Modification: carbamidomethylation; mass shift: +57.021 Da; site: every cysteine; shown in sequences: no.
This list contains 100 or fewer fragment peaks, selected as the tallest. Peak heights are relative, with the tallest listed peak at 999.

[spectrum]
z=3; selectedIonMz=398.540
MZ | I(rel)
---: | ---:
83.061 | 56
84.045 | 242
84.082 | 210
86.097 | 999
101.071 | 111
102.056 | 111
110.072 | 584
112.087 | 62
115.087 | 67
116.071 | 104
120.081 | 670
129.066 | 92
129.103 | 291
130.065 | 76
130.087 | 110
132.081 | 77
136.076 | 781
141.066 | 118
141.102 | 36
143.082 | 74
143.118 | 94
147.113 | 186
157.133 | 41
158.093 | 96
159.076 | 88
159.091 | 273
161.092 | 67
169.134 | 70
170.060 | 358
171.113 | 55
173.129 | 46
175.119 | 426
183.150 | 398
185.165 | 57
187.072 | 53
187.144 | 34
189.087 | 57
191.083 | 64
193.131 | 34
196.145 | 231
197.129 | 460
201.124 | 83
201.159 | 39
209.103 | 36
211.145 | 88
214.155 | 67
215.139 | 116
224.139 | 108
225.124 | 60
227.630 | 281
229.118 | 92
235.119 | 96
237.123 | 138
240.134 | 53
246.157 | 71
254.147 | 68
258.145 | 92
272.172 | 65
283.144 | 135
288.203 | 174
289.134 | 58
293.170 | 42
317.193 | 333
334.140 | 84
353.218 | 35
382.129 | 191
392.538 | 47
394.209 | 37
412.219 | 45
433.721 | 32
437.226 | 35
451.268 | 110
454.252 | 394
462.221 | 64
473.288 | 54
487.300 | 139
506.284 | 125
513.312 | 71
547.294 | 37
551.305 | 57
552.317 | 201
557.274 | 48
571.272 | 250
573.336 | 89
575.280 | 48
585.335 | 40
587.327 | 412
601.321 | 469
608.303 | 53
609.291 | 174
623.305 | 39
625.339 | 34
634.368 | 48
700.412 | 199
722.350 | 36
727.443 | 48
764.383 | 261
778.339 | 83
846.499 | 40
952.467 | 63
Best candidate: QLSTYFHAAR
Conf.: very strong
Close rivals: nothing close
PTMs: none
Monoisotopic mass: 1192.5989 Da
Bond coverage: 7 of 9
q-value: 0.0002
From protein: Pentachlorophenol 4-monooxygenase (pcpB4, A0ABY3YST9)
Location: 416-425
Organism: Streptomyces rimosus
Neutral mass: 1192.598 Da
Residues whose order the peaks leave open: Q1-L2, S3-T4
Identified fragments: 84.045 imm Q-NH3, 86.097 imm L/I, 101.071 a1, 110.072 imm H, 112.087 imm R-NH3, 115.087 internal AA-CO, 120.081 imm F, 136.076 imm Y, 143.082 internal AA, 158.093 y1-NH3, 161.092 internal ST-CO, 173.129 internal LS-CO, 175.119 y1, 189.087 internal ST, 201.124 internal LS, 209.103 internal HA, 214.155 a2, 224.139 b2-H2O, 225.124 b2-NH3, 227.630 y4(2+), 246.157 y2, 317.193 y3, 392.538 prec-H2O(3+), 412.219 b4-H2O, 437.226 y4-NH3, 454.252 y4, 575.280 b5-H2O, 601.321 y5, 722.350 b6-H2O, 764.383 y6, 952.467 y8

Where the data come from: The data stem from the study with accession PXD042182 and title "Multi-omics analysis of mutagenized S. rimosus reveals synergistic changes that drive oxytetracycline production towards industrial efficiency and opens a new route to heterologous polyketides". The origin of the sample is Streptomyces rimosus subsp. rimosus. Sample conditions: material: cells. The digesting enzyme was trypsin. Tandem mass spectra were obtained on Q Exactive HF. Peaks come from MaxQuant's processed lists, in which most multiply charged fragments are given as 1+.